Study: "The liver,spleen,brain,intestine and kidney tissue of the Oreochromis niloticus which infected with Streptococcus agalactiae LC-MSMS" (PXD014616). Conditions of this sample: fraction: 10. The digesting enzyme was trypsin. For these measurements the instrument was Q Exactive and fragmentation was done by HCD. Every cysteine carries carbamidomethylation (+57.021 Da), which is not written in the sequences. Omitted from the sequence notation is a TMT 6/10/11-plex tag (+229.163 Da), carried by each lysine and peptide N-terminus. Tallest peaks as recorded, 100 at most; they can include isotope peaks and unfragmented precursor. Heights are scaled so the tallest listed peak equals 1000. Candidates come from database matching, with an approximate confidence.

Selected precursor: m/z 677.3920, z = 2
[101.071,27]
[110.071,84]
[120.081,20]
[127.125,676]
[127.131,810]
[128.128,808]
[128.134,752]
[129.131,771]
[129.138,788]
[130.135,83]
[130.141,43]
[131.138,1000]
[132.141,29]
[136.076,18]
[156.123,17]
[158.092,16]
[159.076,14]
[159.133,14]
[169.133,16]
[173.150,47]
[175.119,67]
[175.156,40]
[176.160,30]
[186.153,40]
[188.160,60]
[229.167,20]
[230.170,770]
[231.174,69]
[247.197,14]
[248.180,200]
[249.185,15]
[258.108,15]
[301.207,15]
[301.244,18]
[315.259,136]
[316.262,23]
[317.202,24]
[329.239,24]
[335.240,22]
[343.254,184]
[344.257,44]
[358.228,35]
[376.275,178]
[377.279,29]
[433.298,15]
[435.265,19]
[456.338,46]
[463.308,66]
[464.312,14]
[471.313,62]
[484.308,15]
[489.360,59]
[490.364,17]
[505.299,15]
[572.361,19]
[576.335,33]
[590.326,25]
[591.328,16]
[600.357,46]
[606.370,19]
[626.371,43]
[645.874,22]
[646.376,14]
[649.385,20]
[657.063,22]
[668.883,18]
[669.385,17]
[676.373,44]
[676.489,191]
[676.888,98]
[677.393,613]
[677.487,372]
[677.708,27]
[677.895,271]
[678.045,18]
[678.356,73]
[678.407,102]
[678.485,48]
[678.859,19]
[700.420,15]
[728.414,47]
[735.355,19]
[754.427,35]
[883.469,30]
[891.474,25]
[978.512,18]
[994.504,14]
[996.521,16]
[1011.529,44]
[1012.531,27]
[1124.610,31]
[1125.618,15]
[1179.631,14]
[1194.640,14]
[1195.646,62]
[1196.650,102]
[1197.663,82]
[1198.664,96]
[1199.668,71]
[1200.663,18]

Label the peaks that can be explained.
376.275 y1 +K; 463.308 y2 +S; 626.371 y3 +Y; 754.427 y4 +Q; 883.469 y5 +E; 1011.529 y6 +Q; 343.254 b1 +I; 471.313 b2 +Q; 600.357 b3 +E; 728.414 b4 +Q; 891.474 b5 +Y; 978.512 b6 +S; 994.504 y6-NH3; 315.259 a1; 572.361 a3; 700.420 a4; 668.883 p-NH3^2+; 677.393 p^2+; 101.071 imm. Q; 136.076 imm. Y; 230.170 whole tag; 127.125 reporter ion; 127.131 reporter ion; 128.128 reporter ion; 128.134 reporter ion; 129.131 reporter ion; 129.138 reporter ion; 130.135 reporter ion; 130.141 reporter ion; 131.138 reporter ion; 132.141 reporter ion isotope; 231.174 whole tag isotope; 316.262 a1 isotope; 344.257 b1 isotope; 377.279 y1 isotope; 464.312 y2 isotope; 669.385 p-NH3^2+ isotope; 677.895 p^2+ isotope; 1012.531 y6 isotope

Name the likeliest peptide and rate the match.
IQEQYSK - 99%